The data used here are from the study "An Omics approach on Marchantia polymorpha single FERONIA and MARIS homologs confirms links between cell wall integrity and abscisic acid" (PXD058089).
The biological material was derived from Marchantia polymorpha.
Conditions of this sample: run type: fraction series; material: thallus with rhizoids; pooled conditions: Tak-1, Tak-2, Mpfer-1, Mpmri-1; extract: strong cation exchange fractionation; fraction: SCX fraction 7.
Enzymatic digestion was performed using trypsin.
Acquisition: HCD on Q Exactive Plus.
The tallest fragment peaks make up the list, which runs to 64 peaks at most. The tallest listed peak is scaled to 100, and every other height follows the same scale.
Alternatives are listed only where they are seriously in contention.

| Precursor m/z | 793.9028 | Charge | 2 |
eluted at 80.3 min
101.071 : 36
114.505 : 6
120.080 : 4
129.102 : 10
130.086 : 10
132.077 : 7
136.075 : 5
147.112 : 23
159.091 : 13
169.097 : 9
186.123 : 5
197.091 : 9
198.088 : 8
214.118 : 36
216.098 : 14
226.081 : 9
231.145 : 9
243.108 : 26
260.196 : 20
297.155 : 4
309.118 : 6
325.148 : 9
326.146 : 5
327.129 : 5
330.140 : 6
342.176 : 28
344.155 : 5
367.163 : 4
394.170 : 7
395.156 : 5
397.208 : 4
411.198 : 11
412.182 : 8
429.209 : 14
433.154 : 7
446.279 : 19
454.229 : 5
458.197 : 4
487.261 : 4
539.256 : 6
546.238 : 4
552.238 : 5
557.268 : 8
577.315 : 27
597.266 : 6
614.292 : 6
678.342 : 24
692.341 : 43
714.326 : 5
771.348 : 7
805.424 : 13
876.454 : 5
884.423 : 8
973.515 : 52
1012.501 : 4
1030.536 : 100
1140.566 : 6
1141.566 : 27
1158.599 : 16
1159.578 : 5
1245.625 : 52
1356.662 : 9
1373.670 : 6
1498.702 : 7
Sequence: VNQSQGPAIDMWIK [firm]
Theoretical neutral mass: 1585.7923 Da
Mass error: -0.8 ppm
Intensity explained: 86%
Bond coverage: 12 of 13
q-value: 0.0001
Source protein: ATP-dependent Clp protease proteolytic subunit (AXG93_4735s1030, A0A176WNJ4)
Location: 298-311
Taxon: Marchantia polymorpha
Neutral mass: 1585.791 Da
Order taken from the database: V1-N2
Peak identities: 147.112 y1 | 260.196 y2 | 446.279 y3 | 577.315 y4 | 692.341 y5 | 805.424 y6 | 876.454 y7 | 973.515 y8 | 487.261 y8^2 | 1030.536 y9 | 1158.599 y10 | 1245.625 y11 | 214.118 b2 | 342.176 b3 | 429.209 b4 | 557.268 b5 | 614.292 b6 | 129.102 y1-H2O | 130.086 y1-NH3 | 1141.566 y10-NH3 | 1356.662 y12-NH3 | 678.342 y12-H2O^2 | 197.091 b2-NH3 | 325.148 b3-NH3 | 411.198 b4-H2O | 412.182 b4-NH3 | 539.256 b5-H2O | 597.266 b6-NH3 | 186.123 a2 | 169.097 internal PA | 198.088 internal QS-H2O | 216.098 internal QS | 243.108 internal NQ | 326.146 internal QSQ-H2O | 330.140 internal NQS | 344.155 internal QSQ | 397.208 internal PAID | 433.154 internal DMW | 458.197 internal NQSQ | 546.238 internal IDMW | 714.326 internal PAIDMW | 101.071 imm(Q) | 159.091 imm(W)